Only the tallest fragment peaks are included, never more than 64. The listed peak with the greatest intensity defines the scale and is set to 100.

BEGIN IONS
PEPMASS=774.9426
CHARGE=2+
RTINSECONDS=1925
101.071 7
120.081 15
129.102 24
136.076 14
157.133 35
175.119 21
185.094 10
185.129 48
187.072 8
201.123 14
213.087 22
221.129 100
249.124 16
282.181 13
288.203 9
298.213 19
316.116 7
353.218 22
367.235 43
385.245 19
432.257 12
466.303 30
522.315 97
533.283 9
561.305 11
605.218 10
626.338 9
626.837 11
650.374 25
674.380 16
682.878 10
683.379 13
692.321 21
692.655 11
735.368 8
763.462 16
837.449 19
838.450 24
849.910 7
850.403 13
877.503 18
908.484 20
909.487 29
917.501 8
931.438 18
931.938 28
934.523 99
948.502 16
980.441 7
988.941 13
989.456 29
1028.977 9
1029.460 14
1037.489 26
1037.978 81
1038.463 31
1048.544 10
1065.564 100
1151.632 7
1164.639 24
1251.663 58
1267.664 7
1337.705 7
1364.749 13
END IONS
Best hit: AIISVMGNLQPHLR (firm)
Modified residues: none | Mass error: +6.5 ppm | Matched intensity: 51% | Source protein: Methionyl-tRNA formyltransferase (Celly_3175, F0REH7) | Position in protein: 47-60 | Species: Cellulophaga lytica | Order not fixed by the main ion series: A1-I2, P11-H12
Assignments: 175.119 is y1, 288.203 is y2, 522.315 is y4, 650.374 is y5, 763.462 is y6, 877.503 is y7, 934.523 is y8, 1065.564 is y9, 533.283 is y9++, 1164.639 is y10, 1251.663 is y11, 626.338 is y11++, 1364.749 is y12, 682.878 is y12++, 185.129 is b2, 298.213 is b3, 385.245 is b4, 917.501 is y8-NH3, 1048.544 is y9-NH3, 367.235 is b4-H2O, 466.303 is b5-H2O, 157.133 is a2, 201.123 is internal IS, 101.071 is imm. Q, 626.837 is y11++ iso1, 683.379 is y12++ iso1
Probable co-eluting peptide: TFPDYNDMADNKAYLESVAR (3+), giving 249.124 is b2, 432.257 is y4, 674.380 is y6, 837.449 is y7, 908.484 is y8

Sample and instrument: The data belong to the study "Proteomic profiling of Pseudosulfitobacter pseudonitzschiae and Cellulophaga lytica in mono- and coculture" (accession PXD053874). Species in the dataset: Cellulophaga lytica and Pseudosulfitobacter pseudonitzschiae. Sample conditions: material: cells from agar colonies; medium: RMAR agar (1.2% agar). The proteins were cleaved with trypsin. Spectra from Orbitrap Exploris 480, fragmentation method HCD.